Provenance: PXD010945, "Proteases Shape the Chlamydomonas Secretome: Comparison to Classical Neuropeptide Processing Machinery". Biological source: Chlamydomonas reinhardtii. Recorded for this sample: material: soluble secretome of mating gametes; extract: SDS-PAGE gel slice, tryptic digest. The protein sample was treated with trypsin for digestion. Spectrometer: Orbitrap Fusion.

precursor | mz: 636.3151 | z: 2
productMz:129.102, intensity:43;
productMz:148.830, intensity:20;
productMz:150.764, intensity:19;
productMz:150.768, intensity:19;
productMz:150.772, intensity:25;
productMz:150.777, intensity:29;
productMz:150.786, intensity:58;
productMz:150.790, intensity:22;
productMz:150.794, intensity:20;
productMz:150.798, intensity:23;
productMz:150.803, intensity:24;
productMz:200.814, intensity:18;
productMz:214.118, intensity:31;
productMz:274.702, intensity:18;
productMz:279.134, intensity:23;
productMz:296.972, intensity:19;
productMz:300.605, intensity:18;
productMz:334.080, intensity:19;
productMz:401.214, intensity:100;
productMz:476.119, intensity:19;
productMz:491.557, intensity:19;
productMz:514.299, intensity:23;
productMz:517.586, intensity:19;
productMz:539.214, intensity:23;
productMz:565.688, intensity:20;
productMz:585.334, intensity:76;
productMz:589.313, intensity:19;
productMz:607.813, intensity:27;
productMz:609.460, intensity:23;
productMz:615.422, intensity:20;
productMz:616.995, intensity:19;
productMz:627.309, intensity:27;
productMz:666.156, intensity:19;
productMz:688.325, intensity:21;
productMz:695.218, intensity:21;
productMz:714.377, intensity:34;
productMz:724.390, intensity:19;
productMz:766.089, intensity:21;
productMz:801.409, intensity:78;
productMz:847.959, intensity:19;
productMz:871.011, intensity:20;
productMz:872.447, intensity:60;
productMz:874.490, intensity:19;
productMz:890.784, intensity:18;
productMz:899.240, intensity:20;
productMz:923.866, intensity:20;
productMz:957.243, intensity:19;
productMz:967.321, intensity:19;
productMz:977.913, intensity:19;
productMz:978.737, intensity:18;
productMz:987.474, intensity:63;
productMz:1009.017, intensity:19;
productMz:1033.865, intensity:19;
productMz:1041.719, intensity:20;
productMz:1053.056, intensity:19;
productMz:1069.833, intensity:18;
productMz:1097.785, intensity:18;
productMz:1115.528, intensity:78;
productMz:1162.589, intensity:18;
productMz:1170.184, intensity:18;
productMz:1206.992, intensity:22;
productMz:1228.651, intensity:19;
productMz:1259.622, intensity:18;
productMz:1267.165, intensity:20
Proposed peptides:
1) GVGADASEALPER - near certain
Modifications: none
Bonds covered: 9 of 12
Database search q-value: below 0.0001
Taxon: Chlamydomonas reinhardtii
Peak annotations: 129.102: a2, 214.118: b3, 401.214: y3, 514.299: y4, 585.334: y5, 627.309: parent-H2O^2, 714.377: y6, 801.409: y7, 872.447: y8, 987.474: y9, 1115.528: y11